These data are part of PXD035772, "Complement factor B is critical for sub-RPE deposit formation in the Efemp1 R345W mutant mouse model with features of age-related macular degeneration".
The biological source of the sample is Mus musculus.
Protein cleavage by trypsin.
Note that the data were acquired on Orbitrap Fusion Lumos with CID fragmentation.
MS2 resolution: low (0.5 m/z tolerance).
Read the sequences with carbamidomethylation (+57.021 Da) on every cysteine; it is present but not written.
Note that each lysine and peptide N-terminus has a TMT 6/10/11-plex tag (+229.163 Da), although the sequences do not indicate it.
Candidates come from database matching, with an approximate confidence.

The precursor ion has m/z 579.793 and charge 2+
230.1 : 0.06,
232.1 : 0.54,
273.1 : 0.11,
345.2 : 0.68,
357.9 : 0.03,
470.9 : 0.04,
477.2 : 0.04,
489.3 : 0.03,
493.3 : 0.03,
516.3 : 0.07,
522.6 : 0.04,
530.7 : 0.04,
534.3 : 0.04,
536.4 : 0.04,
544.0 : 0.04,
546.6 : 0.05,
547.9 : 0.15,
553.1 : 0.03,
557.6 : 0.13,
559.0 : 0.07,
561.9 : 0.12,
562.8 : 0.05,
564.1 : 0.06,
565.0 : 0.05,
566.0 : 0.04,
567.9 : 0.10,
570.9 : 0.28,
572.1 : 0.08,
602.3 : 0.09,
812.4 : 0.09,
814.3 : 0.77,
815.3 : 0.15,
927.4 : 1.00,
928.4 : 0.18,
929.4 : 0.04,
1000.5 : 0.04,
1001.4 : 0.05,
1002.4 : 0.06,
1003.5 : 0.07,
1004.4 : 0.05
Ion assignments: 232.1 y2+ | 345.2 b1+ | 570.9 p-H2O++ | 602.3 b3+ | 812.4 b5+ | 814.3 y7+ | 815.3 y7+ 13C | 927.4 b6+ | 928.4 b6+ 13C
Peptide matches:
1) DPCPIDGR (0.90)
Modified residues: only the fixed ones
Intensity explained: 67%
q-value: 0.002
Protein's organism: Mus musculus
Precursor neutral mass: 1157.571 Da